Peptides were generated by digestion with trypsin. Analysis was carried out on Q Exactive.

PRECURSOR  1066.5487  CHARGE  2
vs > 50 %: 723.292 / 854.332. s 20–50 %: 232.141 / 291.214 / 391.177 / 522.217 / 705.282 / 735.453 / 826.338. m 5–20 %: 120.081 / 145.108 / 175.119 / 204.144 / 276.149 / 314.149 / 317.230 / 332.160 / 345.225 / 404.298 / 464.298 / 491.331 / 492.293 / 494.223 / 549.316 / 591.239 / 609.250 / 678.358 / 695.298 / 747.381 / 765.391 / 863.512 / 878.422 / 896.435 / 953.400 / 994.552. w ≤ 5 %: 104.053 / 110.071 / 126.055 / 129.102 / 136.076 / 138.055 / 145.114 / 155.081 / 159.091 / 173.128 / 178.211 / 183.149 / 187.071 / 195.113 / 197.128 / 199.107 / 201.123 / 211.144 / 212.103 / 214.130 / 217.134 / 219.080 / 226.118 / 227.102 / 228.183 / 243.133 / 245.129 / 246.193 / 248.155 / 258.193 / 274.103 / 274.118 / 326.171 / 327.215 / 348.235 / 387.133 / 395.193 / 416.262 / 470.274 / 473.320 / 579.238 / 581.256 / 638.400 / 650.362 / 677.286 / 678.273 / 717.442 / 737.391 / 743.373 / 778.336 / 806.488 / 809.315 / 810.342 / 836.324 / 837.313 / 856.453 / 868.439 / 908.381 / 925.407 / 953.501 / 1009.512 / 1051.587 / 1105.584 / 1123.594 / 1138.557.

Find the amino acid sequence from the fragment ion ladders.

Neutral mass 2131.083 Da (precursor m/z 1066.5487, 2+).

y series | from C-terminus | start H2O + H+ (19.018):
y1 291.214: +272.196 = K(+144.10)
y2 404.298: +113.084 = L/I
y3 491.331: +87.033 = S
y4 638.400: +147.069 = F
y5 735.453: +97.053 = P
y6 806.488: +71.035 = A
y7 863.512: +57.024 = G
y8 994.552: +131.040 = M
y9 1123.594: +129.042 = E
Last y -> MH+ (whole peptide): 1008.50 = a gap, left open

b series from the N-terminal end, starting value H+ (1.007):
b1 232.141: +231.134 = S with the terminal +144.10
b2 345.225: +113.084 = L/I
b3 492.293: +147.068 = F
b4 549.316: +57.023 = G
b5 678.358: +129.042 = E
b6 765.391: +87.033 = S
b7 896.435: +131.044 = M
b8 1009.512: +113.077 = L/I
b9 1138.557: +129.045 = E

Sequence matched: [iTRAQ4plex]-SIFGESMIEMGAPFSLK[iTRAQ4plex] (theoretical mass 2131.094 Da). Note that the steps do not separate L from I.

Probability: 0.99
Peak assignments: immonium M = 104.053 | immonium F = 120.081 | whole tag = 145.108 | a1 = 204.144 | int. GAP = 226.118 | b1 = 232.141 | int. GES = 274.103 | y1 = 291.214 | int. PFS-H2O = 314.149 | a2 = 317.230 | b2-H2O = 327.215 | int. PFS = 332.160 | b2 = 345.225 | y2 = 404.298 | a3 = 464.298 | y3-H2O = 473.320 | y3 = 491.331 | b3 = 492.293 | b4 = 549.316 | y4 = 638.400 | a5 = 650.362 | b5 = 678.358 | y5-H2O = 717.442 | y5 = 735.453 | a6 = 737.391 | b6-H2O = 747.381 | b6 = 765.391 | y6 = 806.488 | y7 = 863.512 | a7 = 868.439 | b7-H2O = 878.422 | b7 = 896.435 | y8 = 994.552 | b8 = 1009.512 | y9-H2O = 1105.584 | y9 = 1123.594 | b9 = 1138.557